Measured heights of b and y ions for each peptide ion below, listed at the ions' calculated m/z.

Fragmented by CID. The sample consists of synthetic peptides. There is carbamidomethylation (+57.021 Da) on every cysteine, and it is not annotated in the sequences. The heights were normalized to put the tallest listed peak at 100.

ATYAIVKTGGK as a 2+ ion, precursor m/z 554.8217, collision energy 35
468.779 = 100 [y9++]
589.367 = 69 [y6]
702.451 = 53 [y7]
773.488 = 39 [y8]
519.303 = 28 [y10++]
407.193 = 26 [b4]
490.298 = 26 [y5]
936.551 = 22 [y9]
362.203 = 19 [y4]
520.277 = 16 [b5]
336.155 = 10 [b3]
387.248 = 9 [y8++]
619.345 = 8 [b6]
351.729 = 6 [y7++]
261.156 = 3 [y3]
481.769 = 3 [b10++]
848.488 = 3 [b8]
173.092 = 2 [b2]
453.258 = 2 [b9++]
204.134 = 1 [y2]
747.440 = 1 [b7]
962.531 = 1 [b10]

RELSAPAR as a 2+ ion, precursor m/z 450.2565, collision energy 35
557.304 = 100 [b5]
725.394 = 98 [b7]
175.119 = 68 [y1]
614.362 = 62 [y6]
743.405 = 60 [y7]
501.278 = 23 [y5]
286.151 = 14 [b2]
343.209 = 14 [y3]
414.246 = 10 [y4]
486.267 = 10 [b4]
327.682 = 8 [b6++]
399.235 = 7 [b3]
307.685 = 4 [y6++]
654.357 = 3 [b6]
372.206 = 2 [y7++]
246.156 = 1 [y2]

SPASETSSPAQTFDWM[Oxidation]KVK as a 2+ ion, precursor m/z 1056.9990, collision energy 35
1366.682 = 100 [y11]
707.391 = 72 [y5]
1406.607 = 62 [b14]
929.438 = 46 [y16++]
1013.483 = 46 [y18++]
964.957 = 40 [y17++]
1453.714 = 36 [y12]
983.946 = 30 [b18++]
1540.746 = 22 [y13]
1641.794 = 20 [y14]
969.486 = 18 [y7]
822.418 = 16 [y6]
1070.534 = 16 [y8]
747.316 = 14 [b8]
821.401 = 12 [y14++]
660.284 = 10 [b7]
1043.464 = 10 [b11]
885.922 = 8 [y15++]
915.405 = 8 [b10]
1291.580 = 8 [b13]
472.204 = 6 [b5]
521.312 = 6 [y4]
573.251 = 6 [b6]
727.361 = 6 [y12++]
934.412 = 6 [b17++]
1144.512 = 6 [b12]
1198.593 = 6 [y9]
1269.630 = 6 [y10]
1592.686 = 6 [b15]
374.276 = 4 [y3]
683.845 = 4 [y11++]
844.368 = 4 [b9]
1770.837 = 4 [y15]
770.877 = 2 [y13++]
1739.722 = 2 [b16]

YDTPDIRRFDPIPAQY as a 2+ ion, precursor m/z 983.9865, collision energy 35
844.941 = 100 [y14++]
688.366 = 46 [y6]
1279.607 = 30 [b10]
478.230 = 19 [y4]
1262.664 = 5 [y10]
640.307 = 4 [b10++]
745.891 = 4 [y12++]
893.450 = 4 [b15++]
902.455 = 4 [y15++]
794.418 = 2 [y13++]
310.140 = 1 [y2]
591.314 = 1 [y5]

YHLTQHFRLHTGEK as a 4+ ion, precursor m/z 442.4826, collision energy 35
489.600 = 100 [y12+++]
434.225 = 68 [y4]
535.287 = 59 [y13+++]
301.130 = 41 [b2]
540.939 = 41 [b13+++]
494.272 = 20 [y8++]
562.802 = 20 [y9++]
375.537 = 8 [y9+++]
451.906 = 8 [y11+++]
677.355 = 8 [y11++]
414.214 = 7 [b3]
390.693 = 6 [b6++]
626.831 = 5 [y10++]
147.113 = 3 [y1]
643.320 = 3 [b5]
667.349 = 3 [b10++]
333.177 = 2 [y3]
420.738 = 2 [y7++]
464.227 = 2 [b7++]
478.918 = 2 [b11+++]
497.925 = 2 [b12+++]
515.261 = 2 [b4]
418.223 = 1 [y10+++]
542.278 = 1 [b8++]
571.283 = 1 [y5]
733.897 = 1 [y12++]

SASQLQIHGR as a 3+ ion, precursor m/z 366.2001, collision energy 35
469.762 = 100 [y8++]
159.076 = 20 [b2]
426.246 = 11 [y7++]
482.283 = 11 [y4]
461.741 = 7 [b9++]
505.281 = 7 [y9++]
241.645 = 5 [y4++]
305.675 = 4 [y5++]
246.108 = 2 [b3]
369.199 = 2 [y3]

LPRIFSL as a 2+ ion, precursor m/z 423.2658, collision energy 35
627.398 = 100 [b5]
714.430 = 96 [b6]
366.202 = 68 [y3]
219.134 = 59 [y2]
357.719 = 53 [b6++]
732.440 = 51 [y6]
367.245 = 31 [b3]
635.388 = 22 [y5]
132.102 = 20 [y1]
480.329 = 19 [b4]
211.144 = 5 [b2]
314.202 = 5 [b5++]
479.286 = 3 [y4]